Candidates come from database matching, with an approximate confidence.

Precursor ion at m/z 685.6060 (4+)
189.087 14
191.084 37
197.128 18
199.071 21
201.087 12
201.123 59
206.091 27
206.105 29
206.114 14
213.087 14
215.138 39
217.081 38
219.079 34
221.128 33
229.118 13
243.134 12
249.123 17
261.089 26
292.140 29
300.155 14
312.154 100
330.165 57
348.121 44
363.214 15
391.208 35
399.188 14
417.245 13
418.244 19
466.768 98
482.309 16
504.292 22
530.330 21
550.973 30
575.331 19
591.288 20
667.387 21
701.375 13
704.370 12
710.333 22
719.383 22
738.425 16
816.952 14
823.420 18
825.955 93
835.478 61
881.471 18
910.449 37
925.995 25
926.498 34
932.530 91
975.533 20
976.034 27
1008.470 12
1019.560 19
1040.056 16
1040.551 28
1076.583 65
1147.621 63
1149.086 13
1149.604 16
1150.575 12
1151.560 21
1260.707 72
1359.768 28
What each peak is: b3-H2O (312.154); y8(2+) (466.768); y16(2+) (825.955); y8 (932.530); y12 (1260.707); y10 (1076.583); y11 (1147.621); y7 (835.478); b2 (201.123); b3 (330.165); SME internal (348.121); EI-CO internal (215.138); SE internal (217.081); SM-CO internal (191.084); PGHV internal (391.208); y18(2+) 13C (926.498); SM internal (219.079); y16(3+) (550.973); PGH internal (292.140); y13 (1359.768); y20(2+) 13C (1040.551); y19(2+) 13C (976.034); ME internal (261.089); y18(2+) (925.995); PGHVL internal (504.292); SE-H2O internal (199.071); y5 (667.387); y4 (530.330); y19(2+) (975.533); PGHVLA internal (575.331); y9 (1019.560); y7(2+) (418.244); y17-H2O(2+) (881.471); b16-H2O(2+) (823.420); y20(2+) (1040.056); y6 (738.425); EVA internal (300.155); SE-CO internal (189.087); y16-H2O(2+) (816.952); y3 (417.245); y22(2+) (1149.086); EV internal (229.118); AE internal (201.087); EI internal (243.134)
Call: ISEISMEVAEPGHVLAGSPPAHLIER - firm
Modified residues: none; Chemical formula: C120H195N33O38S; Matched intensity: 80%; Cleavages seen: 18 of 25; Residues the ladder does not order: I1-S2, S5-M6, A9-E10, P11-H13, I24-R26

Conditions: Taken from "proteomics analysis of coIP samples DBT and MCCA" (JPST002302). Sample: Mus musculus. Recorded for this sample: genotype: wild type; treatment: anti-MCCA antibody pull-down. Digestion protease: trypsin. The peptide ions were fragmented by HCD; the mass spectrometer was Q Exactive.